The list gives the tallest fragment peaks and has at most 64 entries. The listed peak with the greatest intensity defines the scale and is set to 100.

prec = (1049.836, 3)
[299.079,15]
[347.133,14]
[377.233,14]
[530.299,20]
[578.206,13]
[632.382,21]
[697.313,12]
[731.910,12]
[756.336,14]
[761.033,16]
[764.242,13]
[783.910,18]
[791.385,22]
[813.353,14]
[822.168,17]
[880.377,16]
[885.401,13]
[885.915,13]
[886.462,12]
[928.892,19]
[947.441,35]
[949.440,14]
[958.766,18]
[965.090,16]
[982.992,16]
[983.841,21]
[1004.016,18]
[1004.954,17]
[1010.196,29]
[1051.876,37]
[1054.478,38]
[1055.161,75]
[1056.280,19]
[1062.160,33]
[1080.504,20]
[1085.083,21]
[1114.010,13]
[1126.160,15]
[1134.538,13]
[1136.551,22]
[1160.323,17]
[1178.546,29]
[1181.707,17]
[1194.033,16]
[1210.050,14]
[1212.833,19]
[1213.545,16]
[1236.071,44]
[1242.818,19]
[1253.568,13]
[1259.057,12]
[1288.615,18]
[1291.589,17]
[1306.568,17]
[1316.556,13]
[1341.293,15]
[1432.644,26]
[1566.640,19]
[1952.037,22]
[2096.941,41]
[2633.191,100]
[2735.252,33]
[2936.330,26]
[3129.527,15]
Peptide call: VLAETYDSVYLHPN[+0.9840]SYSC[+57.0215]AC[+57.0215]LATGSVLR
Probability correct: 0.35
Other candidates: AEGSLHSSPAGPSSSKGQPPAEEEEGERALR, 0.15; another sequence or form, 0.50
Assigned peaks for the first candidate: y22(2+) (1236.07) | y17(2+) (947.44) | y24 (2735.25) | y21(2+) (1178.55) | y25(2+) (1432.64) | y6 (632.38)

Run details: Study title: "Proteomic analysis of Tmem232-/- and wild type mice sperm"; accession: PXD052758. The sample under study is from Mus musculus. Experimental condition: material: sperm from caudal epididymis; time: 8 weeks old; multiplexed genotypes: Tmem232 knockout and wild type. Digestion of the proteins employed trypsin. The peptides were measured on timsTOF Pro. The software merged each recognised isotope cluster into one peak at charge 1.